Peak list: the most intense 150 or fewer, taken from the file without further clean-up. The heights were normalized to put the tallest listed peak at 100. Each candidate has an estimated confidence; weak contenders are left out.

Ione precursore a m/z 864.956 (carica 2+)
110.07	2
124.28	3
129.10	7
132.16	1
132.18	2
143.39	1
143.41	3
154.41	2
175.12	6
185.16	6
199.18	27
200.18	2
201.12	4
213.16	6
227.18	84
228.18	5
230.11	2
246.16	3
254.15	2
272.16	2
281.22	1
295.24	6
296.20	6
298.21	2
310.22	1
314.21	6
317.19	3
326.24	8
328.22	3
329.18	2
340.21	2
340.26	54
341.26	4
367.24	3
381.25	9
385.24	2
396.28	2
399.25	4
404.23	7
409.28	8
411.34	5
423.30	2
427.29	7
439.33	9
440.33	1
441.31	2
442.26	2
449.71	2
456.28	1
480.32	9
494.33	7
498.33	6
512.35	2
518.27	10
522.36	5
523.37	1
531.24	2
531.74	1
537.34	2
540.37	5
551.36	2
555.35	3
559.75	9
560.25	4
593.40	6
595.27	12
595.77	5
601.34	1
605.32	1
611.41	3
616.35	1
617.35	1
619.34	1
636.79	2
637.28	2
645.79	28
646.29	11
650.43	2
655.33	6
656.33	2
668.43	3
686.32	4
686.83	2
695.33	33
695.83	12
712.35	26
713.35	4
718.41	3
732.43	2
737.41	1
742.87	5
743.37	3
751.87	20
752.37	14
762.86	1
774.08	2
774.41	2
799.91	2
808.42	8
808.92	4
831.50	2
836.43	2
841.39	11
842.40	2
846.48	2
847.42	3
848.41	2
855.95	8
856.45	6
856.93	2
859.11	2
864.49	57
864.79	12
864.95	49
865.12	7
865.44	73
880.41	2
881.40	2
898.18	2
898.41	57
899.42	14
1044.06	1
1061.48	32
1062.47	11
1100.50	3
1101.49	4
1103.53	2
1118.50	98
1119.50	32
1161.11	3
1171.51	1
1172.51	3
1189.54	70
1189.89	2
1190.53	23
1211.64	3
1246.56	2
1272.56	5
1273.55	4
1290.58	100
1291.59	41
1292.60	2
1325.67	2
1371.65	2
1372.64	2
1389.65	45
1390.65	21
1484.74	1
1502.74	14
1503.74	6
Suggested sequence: ILIVTAGYGEGHNSAAR (confidence 99%)
Molecular formula: C75H121N23O24 | Monoisotopic mass: 1727.8955 Da | Explained intensity: 79% | From protein: Monogalactosyldiacylglycerol synthase (Amuc_0973, B2UQS0) | Location: 9-25 | Species: Akkermansia muciniphila | Neutral mass: 1727.897 Da | Residues whose order the peaks leave open: none
Peaks accounted for: 1290.58 [y13] | 1118.50 [y11] | 227.18 [b2] | 1189.54 [y12] | 898.41 [y9] | 340.26 [b3] | 864.95 [p++] | 1389.65 [y14] | 1291.59 [y13 isotope] | 695.33 [y14++] | 1119.50 [y11 isotope] | 1061.48 [y10] | 645.79 [y13++] | 199.18 [a2] | 712.35 [y7] | 1190.53 [y12 isotope] | 1390.65 [y14 isotope] | 751.87 [y15++] | 1502.74 [y15] | 899.42 [y9 isotope] | 752.37 [y15++ isotope] | 695.83 [y14++ isotope] | 595.27 [y12++] | 646.29 [y13++ isotope] | 841.39 [y8] | 1062.47 [y10 isotope] | 518.27 [y5] | 559.75 [y11++] | 439.33 [b4] | 855.95 [p-H2O++] | 808.42 [y16++] | 326.24 [int. LIV] | 404.23 [y4] | 427.29 [int. LIVT] | 314.21 [int. IVT] | 296.20 [int. IVT-H2O] | 655.33 [y6] | 175.12 [y1] | 1503.74 [y15 isotope] | 185.16 [int. IV-CO] | 213.16 [int. IV] | 593.40 [b6-H2O] | 856.45 [p-H2O++ isotope] | 540.37 [b5] | 595.77 [y12++ isotope] | 742.87 [y15-H2O++] | 522.36 [b5-H2O] | 228.18 [b2 isotope] | 341.26 [b3 isotope] | 713.35 [y7 isotope] | 686.32 [y14-H2O++] | 808.92 [y16++ isotope] | 201.12 [int. VT] | 560.25 [y11++ isotope] | 611.41 [b6] | 743.37 [y15-H2O++ isotope] | 1172.51 [y12-NH3] | 668.43 [b7] | 246.16 [y2] | 1100.50 [y11-H2O] | 1211.64 [b12] | 317.19 [y3] | 842.40 [y8 isotope] | 686.83 [y14-H2O++ isotope] | 636.79 [y13-H2O++] | 385.24 [int. IVTA] | 637.28 [y13-NH3++] | 329.18 [int. VTAG] | 650.43 [b7-H2O] | 656.33 [y6 isotope] | 1292.60 [y13 2nd isotope] | 254.15 [int. VTA-H2O] | 110.07 [Imm-H] | 230.11 [int. TAG] | 449.71 [y9++] | 200.18 [a2 isotope] | 531.24 [y10++] | 1325.67 [b13] | 831.50 [b8] | 272.16 [int. VTA] | 523.37 [b5-H2O isotope] | 440.33 [b4 isotope] | 531.74 [y10++ isotope] | 1484.74 [y15-H2O]

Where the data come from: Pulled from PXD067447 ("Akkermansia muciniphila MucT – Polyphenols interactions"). Sample species: Akkermansia muciniphila ATCC BAA-835. Conditions of this sample: strain: MucT (ATCC BAA-835); material: cells; medium: basal medium; treatment: vehicle control; time: 12 h. Digestion protease: trypsin. Spectra from Orbitrap Exploris 480, fragmentation method HCD.